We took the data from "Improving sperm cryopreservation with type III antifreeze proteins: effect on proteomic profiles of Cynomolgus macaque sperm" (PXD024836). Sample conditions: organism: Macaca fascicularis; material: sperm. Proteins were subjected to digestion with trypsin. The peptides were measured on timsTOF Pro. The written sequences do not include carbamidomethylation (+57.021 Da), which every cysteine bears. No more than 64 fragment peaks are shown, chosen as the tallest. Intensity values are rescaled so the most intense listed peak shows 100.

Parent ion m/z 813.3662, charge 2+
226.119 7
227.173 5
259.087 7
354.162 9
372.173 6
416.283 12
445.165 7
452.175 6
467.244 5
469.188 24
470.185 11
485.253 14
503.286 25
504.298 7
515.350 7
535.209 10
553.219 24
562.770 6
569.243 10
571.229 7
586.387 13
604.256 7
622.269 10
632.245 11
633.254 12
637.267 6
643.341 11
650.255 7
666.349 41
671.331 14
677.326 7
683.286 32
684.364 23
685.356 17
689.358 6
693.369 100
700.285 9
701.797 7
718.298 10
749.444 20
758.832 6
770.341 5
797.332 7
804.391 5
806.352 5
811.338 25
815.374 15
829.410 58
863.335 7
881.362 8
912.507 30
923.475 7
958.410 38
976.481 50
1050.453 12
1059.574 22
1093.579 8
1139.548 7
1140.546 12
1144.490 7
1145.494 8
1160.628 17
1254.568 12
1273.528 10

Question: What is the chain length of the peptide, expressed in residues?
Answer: It contains 12 residues.

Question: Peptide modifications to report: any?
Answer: None to report.

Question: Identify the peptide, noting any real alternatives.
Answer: ELEDYFYYSQLR (very likely); or ELEDYFYYSQIR (long shot)
The sequence fits with Ile and with Leu.

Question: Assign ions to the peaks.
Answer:
829.410	y6
976.481	y7
666.349	y5
503.286	y4
469.188	b4-H2O
1254.568	y9
632.245	b5-H2O
622.269	a5
354.162	b3-H2O
1139.548	y8
797.332	b6
650.255	b5
372.173	b3

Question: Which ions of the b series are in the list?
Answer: b3, b5 and b6.